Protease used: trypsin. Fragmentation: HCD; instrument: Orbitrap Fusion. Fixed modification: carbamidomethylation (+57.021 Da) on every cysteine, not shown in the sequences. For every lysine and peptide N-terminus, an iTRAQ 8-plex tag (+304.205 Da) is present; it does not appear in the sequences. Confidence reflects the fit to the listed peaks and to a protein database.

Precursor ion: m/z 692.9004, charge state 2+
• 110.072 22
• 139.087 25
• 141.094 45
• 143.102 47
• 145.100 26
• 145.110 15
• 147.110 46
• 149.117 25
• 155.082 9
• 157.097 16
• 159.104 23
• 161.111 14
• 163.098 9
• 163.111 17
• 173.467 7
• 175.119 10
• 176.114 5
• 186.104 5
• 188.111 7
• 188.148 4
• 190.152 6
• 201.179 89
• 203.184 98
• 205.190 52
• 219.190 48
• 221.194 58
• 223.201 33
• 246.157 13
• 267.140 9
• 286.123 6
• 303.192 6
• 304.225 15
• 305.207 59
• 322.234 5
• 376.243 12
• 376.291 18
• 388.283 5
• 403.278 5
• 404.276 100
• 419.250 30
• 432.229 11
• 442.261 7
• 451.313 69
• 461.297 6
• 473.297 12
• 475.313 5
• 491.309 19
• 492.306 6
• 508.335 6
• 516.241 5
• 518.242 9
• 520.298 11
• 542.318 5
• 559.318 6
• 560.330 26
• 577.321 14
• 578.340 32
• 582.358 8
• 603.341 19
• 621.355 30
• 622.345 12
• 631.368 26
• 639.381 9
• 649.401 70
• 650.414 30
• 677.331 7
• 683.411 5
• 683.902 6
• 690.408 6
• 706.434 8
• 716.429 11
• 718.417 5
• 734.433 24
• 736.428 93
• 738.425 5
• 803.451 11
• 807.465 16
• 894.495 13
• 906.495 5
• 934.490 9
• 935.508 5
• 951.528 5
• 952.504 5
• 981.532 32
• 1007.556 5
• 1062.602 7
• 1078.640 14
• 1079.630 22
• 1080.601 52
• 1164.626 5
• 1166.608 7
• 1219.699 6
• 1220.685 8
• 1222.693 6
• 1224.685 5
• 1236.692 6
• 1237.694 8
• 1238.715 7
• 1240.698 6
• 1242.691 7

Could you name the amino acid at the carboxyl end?
K (lysine).

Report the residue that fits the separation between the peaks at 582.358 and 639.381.
A residue mass of 57.021, that of glycine (G), matches the observed gap of 57.023.

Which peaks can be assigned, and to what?
451.313: y1 +K
582.358: y2 +M
639.381: y3 +G
736.428: y4 +P
807.465: y5 +A
894.495: y6 +S
981.532: y7 +S
404.276: b1 +V
491.309: b2 +S
578.340: b3 +S
803.451: b6 +APG
934.490: b7 +M
622.345: y3-NH3
718.417: y4-H2O
473.297: b2-H2O
560.330: b3-H2O
631.368: b4-H2O
906.495: a7
683.902: precursor-H2O++
286.123: internal PGM

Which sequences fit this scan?
1. VSSAPGMK (prob. 0.99)

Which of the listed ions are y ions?
y1, y2, y3, y4, y5, y6 and y7.

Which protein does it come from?
Synaptopodin-2 (SYNPO2, A0A8D1VUL4), residues 993 to 1000.

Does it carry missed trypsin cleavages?
None were missed.

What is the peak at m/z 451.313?
The ion y1 accounts for m/z 451.313: the last residue (K), charge 1+.